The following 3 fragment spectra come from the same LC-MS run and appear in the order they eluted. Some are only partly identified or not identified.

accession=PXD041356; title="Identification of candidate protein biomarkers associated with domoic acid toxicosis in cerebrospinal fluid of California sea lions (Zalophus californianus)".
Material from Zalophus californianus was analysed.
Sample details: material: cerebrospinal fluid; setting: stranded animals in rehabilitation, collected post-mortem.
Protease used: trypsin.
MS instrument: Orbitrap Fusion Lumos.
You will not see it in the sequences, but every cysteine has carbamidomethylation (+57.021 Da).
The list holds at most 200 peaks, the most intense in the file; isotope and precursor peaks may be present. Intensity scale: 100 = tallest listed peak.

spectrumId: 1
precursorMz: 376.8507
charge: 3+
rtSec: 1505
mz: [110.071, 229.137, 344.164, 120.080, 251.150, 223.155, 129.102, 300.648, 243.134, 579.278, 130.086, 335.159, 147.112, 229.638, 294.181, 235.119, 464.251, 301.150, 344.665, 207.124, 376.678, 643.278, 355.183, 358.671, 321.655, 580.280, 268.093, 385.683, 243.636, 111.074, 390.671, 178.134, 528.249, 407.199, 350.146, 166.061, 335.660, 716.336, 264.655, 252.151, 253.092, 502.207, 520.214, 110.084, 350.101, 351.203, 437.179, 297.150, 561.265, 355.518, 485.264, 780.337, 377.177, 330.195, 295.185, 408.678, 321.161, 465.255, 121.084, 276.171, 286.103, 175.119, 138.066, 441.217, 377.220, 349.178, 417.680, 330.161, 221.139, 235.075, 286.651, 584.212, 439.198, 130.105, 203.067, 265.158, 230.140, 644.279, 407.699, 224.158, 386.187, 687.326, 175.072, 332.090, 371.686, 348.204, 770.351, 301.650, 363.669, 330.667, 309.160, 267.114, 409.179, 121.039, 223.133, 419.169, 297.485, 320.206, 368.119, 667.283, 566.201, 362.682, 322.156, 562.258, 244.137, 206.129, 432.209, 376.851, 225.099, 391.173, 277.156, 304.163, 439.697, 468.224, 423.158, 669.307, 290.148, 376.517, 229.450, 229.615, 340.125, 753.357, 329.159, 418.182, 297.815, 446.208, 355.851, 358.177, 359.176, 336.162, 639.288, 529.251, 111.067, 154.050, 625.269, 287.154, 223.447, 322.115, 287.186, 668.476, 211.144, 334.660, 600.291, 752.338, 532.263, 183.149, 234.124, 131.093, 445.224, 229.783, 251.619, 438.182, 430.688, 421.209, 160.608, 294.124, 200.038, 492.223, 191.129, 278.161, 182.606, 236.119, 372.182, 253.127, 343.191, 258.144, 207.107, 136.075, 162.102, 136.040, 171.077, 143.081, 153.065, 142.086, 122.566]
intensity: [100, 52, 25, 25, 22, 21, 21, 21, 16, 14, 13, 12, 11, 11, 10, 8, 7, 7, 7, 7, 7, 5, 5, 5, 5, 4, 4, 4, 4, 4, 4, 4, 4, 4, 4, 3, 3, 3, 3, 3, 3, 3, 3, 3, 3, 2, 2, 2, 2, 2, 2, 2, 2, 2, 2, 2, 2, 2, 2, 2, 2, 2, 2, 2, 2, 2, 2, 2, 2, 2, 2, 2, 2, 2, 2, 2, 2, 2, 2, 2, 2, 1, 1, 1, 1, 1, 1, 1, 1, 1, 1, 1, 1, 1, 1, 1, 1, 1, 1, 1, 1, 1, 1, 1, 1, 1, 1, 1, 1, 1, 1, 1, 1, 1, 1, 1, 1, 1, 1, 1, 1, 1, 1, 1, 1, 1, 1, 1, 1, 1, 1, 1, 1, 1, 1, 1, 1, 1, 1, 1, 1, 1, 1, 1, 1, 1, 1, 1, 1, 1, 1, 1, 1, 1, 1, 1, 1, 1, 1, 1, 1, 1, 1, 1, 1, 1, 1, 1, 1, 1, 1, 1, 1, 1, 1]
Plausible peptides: no confident match
Neutral mass: 1127.530 Da
Several fragments fit a peptide of similar m/z: HLPHDSM[Oxidation]FK [z=3] - y1 (147.112), b2 (251.150), y2 (294.181), b3 (348.204), y3 (441.217), b4 (485.264), y4 (528.249), b5 (600.291), y5 (643.278), y6 (780.337)

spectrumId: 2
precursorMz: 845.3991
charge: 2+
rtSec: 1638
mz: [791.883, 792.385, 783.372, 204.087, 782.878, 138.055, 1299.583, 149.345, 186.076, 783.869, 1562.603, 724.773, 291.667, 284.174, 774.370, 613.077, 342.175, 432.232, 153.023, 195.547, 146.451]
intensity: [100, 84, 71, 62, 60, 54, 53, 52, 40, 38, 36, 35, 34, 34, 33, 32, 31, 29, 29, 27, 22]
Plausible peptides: none found
Neutral mass: 1688.784 Da

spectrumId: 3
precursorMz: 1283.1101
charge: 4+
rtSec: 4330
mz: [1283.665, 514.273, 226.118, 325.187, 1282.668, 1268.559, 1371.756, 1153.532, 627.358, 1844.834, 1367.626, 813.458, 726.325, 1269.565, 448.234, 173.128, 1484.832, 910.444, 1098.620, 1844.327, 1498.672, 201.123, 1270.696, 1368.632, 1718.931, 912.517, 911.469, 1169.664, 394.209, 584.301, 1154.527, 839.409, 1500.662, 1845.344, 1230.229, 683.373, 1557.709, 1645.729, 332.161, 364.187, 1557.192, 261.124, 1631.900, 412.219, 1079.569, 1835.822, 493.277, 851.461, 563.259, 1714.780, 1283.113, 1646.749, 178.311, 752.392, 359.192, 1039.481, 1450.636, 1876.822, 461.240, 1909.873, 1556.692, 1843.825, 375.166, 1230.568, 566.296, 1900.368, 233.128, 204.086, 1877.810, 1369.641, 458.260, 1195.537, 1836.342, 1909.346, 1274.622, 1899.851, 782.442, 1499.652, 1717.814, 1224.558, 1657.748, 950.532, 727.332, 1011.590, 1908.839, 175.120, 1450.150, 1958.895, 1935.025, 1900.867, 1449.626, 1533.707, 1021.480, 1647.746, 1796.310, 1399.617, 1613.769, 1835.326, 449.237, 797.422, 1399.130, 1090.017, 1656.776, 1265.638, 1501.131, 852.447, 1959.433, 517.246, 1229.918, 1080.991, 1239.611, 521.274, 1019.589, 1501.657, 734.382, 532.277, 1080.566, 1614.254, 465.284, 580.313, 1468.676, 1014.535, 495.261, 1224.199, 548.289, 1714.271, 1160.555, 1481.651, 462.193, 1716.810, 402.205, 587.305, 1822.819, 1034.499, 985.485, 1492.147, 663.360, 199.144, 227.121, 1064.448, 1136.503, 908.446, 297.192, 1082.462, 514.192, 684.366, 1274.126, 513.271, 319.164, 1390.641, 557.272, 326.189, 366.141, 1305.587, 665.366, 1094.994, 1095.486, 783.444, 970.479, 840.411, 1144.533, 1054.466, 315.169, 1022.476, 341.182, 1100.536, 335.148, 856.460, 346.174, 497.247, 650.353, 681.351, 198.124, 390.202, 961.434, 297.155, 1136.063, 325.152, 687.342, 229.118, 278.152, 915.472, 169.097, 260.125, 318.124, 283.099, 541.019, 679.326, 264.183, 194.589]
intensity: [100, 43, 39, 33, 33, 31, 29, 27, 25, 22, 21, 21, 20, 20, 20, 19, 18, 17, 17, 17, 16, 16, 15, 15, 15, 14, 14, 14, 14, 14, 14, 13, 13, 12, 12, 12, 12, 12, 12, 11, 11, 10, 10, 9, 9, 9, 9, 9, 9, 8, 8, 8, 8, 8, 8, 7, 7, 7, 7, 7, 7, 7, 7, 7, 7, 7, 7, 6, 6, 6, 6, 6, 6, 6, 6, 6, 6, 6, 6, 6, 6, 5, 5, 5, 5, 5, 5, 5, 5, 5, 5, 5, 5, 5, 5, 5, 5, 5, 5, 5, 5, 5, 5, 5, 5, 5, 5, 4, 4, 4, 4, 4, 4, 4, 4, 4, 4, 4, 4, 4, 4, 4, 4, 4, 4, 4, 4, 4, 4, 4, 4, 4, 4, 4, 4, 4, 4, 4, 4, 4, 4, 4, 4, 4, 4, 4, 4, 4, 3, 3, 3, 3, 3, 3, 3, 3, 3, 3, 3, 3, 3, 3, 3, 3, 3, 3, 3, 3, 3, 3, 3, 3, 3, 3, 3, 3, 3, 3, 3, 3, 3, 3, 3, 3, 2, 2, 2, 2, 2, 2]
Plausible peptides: no peptide assigned
Neutral mass: 5128.411 Da